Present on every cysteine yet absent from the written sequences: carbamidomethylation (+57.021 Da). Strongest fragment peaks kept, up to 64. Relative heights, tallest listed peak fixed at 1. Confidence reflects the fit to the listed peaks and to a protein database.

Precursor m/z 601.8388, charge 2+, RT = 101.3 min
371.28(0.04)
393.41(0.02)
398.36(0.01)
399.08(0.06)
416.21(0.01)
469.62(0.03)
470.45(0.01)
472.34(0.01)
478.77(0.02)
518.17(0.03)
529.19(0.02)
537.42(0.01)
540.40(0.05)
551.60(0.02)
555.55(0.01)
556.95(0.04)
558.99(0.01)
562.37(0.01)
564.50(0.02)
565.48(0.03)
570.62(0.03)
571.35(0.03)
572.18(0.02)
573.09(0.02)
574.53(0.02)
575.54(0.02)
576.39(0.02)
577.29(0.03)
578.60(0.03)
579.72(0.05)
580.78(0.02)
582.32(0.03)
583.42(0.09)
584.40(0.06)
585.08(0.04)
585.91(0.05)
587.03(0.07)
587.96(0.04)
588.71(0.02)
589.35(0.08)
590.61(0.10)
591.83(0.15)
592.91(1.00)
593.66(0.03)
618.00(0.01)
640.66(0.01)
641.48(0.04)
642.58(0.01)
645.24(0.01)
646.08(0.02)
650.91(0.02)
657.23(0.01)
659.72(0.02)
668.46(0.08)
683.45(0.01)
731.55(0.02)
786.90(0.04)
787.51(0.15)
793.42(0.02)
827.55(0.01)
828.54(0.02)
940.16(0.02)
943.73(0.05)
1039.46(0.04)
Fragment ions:
- 592.91: parent-H2O++
- 787.51: y6
- 943.73: y8
Top hit: QMGVLQFFVK[+6.0201] 0.35

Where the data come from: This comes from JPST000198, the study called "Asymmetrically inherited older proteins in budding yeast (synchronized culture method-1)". Sample source (organism): Saccharomyces cerevisiae. The study looks for older proteins that are asymmetrically kept by budding yeast mother cells during division. Cells were synchronized in G1 with alpha-factor mating pheromone, then grown through one cycle while newly made proteins were labelled with a stable isotope amino acid. Mother and daughter cells were then separated and analysed in three datasets, each split into fractions. Experimental condition: material: mother cells; treatment: alpha-factor synchronization; time: one cell cycle after G1 release; fraction: fraction 22. Enzyme used for proteolysis: trypsin. Note that the instrument was LTQ Orbitrap. Fragment masses are of low resolution, good to about 0.5 m/z.